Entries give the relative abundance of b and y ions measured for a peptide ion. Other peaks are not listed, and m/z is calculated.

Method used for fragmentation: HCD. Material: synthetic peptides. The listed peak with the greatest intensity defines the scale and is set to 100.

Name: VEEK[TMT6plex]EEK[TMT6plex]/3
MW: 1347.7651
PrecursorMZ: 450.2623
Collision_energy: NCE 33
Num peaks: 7
229.1183 26 b2
376.2757 39 y1
496.3130 35 y4^2
505.3183 22 y2
560.8344 100 y5^2
625.3557 51 y6^2
634.3609 25 y3

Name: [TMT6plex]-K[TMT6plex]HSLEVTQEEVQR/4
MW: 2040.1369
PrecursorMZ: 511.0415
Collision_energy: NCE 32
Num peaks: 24
175.1190 8 y1
271.1779 2 b3^3
303.1775 9 y2
308.8726 2 b4^3
351.8867 21 b5^3
362.7471 5 b2^2
384.9095 6 b6^3
402.2459 16 y3
406.2632 11 b3^2
418.5921 8 b7^3
445.2223 1 y7^2
461.2783 2 b8^3
462.8052 16 b4^2
504.2925 1 b9^3
527.3265 100 b5^2
531.2885 23 y4
576.8607 46 b6^2
627.3845 16 b7^2
660.3311 33 y5
691.4138 8 b8^2
755.9351 4 b9^2
788.3897 12 y6
820.4564 2 b10^2
889.4374 5 y7

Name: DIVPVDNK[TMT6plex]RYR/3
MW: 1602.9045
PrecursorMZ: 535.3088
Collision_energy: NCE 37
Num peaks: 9
175.1190 18 y1
229.1183 36 b2
338.1823 3 y2
483.2957 27 y5^2
540.8092 7 y6^2
590.3434 8 y7^2
638.8698 100 y8^2
688.4040 22 y9^2
715.4037 5 b10^2

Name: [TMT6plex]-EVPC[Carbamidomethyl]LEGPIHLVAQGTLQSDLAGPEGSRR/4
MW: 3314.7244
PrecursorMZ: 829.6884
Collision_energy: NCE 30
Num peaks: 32
175.1190 6 y1
238.1404 12 y4^2
359.2128 6 b1
458.2812 24 b2
471.7594 47 y9^2
681.3579 65 b10^2
698.0347 41 y20^3
715.3646 18 b4
737.8999 41 b11^2
768.0803 18 y22^3
772.3948 18 y15^2
787.0874 65 y23^3
787.4341 100 b12^2
822.9527 12 b13^2
828.4487 18 b5
836.4241 18 y16^2
871.9426 59 y17^2
886.9820 6 b14^2
921.4769 100 y18^2
942.5115 6 y9
953.4908 12 y27^3
957.4913 53 b6
978.0189 65 y19^2
1014.5128 35 b7
1022.5586 6 b17^2
1046.5483 41 y20^2
1103.0903 6 y21^2
1151.6167 12 y22^2
1180.1274 18 y23^2
1187.6173 18 b20^2
1224.6495 24 b9
1244.6488 12 y24^2

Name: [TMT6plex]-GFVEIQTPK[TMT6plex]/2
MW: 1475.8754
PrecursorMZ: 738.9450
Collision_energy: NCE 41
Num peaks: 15
287.1917 22 b1
376.2757 22 y1
434.2601 47 b2
473.3285 100 y2
533.3285 33 b3
574.3762 20 y3
662.3711 92 b4
702.4348 13 y4
775.4551 31 b5
815.5188 8 y5
903.5137 33 b6
944.5614 6 y6
1004.5614 12 b7
1043.6299 3 y7
1190.6982 1 y8

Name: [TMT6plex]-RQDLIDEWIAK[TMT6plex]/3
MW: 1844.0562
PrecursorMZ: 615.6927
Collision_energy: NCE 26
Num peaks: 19
280.7021 3 y3^2
315.1821 37 b3^2
371.7241 5 b4^2
373.7418 3 y4^2
376.2757 16 y1
428.2661 11 b5^2
447.3128 74 y2
485.7796 100 b6^2
550.3009 45 b7^2
560.3969 34 y3
643.3406 61 b8^2
699.8826 55 b9^2
735.4011 13 b10^2
746.4763 13 y4
875.5188 26 y5
990.5458 3 y6
1099.5945 5 b7
1216.7139 5 y8
1285.6738 3 b8

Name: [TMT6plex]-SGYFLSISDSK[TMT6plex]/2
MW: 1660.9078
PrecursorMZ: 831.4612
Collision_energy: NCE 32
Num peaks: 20
317.2022 16 b1
374.2237 15 b2
376.2757 15 y1
463.3078 100 y2
537.2870 36 b3
578.3347 12 y3
665.3668 38 y4
684.3555 45 b4
778.4508 17 y5
797.4395 37 b5
865.4828 44 y6
884.4716 33 b6
978.5669 22 y7
997.5556 14 b7
1084.5876 7 b8
1125.6353 18 y8
1199.6146 45 b9
1286.6466 5 b10
1288.6986 5 y9
1345.7201 10 y10

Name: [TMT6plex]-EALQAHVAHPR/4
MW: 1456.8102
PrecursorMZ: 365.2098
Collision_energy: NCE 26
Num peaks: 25
136.5895 4 y2^2
175.1190 8 y1
205.1190 2 y3^2
239.4699 3 y6^3
263.1489 2 y7^3
272.1717 38 y2
290.1717 3 y5^2
358.7012 31 y6^2
359.2128 37 b1
394.2197 22 y7^2
396.2225 1 b9^3
409.2306 12 y3
430.2499 100 b2
440.2479 14 b6^2
458.2490 8 y8^2
480.2677 39 y4
489.7821 7 b7^2
514.7911 2 y9^2
525.3007 11 b8^2
543.3340 32 b3
579.3362 33 y5
671.3926 5 b4
716.3951 6 y6
742.4297 4 b5
787.4322 1 y7

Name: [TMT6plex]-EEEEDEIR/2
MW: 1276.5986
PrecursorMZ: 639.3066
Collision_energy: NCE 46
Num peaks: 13
175.1190 100 y1
288.2030 43 y2
359.2128 24 b1
417.2456 43 y3
488.2554 27 b2
532.2725 13 y4
617.2980 32 b3
661.3151 8 y5
746.3406 20 b4
790.3577 9 y6
861.3676 76 b5
919.4003 8 y7
990.4101 13 b6

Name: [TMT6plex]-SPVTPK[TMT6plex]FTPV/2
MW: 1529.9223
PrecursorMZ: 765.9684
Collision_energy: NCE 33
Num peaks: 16
215.1390 19 y2
316.1867 6 y3
317.2022 83 b1
513.3234 10 b3
534.8445 16 b6^2
607.8710 9 y9^2
608.3787 36 b7^2
614.3711 19 b4
658.9026 100 b8^2
707.4290 2 b9^2
917.5658 14 y6
1018.6135 5 y7
1117.6819 1 y8
1214.7346 15 y9
1215.7501 8 b7
1316.7979 1 b8

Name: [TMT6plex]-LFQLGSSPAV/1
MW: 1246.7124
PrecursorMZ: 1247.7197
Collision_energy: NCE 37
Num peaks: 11
189.1234 1 y2
286.1761 12 y3
343.2543 73 b1
373.2082 2 y4
490.3227 65 b2
618.3813 100 b3
731.4653 25 b4
788.4868 29 b5
875.5188 23 b6
962.5508 9 b7
1130.6407 1 b9

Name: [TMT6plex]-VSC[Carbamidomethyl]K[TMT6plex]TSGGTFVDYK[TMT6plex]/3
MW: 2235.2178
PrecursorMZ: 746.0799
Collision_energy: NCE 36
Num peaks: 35
329.2386 24 b1
376.2757 29 y1
416.2707 6 b2
467.2832 10 b4^2
517.8071 11 b5^2
539.3391 100 y2
561.3231 11 b6^2
576.3013 4 b3
589.8338 8 b7^2
618.3445 14 b8^2
654.3660 33 y3
668.8684 29 b9^2
742.4026 30 b10^2
753.4344 19 y4
791.9368 13 b11^2
830.9692 4 y11^2
849.4503 83 b12^2
900.5028 13 y5
910.9845 7 y12^2
930.9819 6 b13^2
933.5592 1 b4
954.5005 31 y13^2
1001.5505 6 y6
1034.6069 2 b5
1058.5720 6 y7
1115.5934 11 y8
1121.6389 1 b6
1178.6604 2 b7
1202.6255 10 y9
1235.6819 3 b8
1303.6731 9 y10
1336.7295 7 b9
1483.7980 2 b10
1582.8663 2 b11
1697.8933 4 b12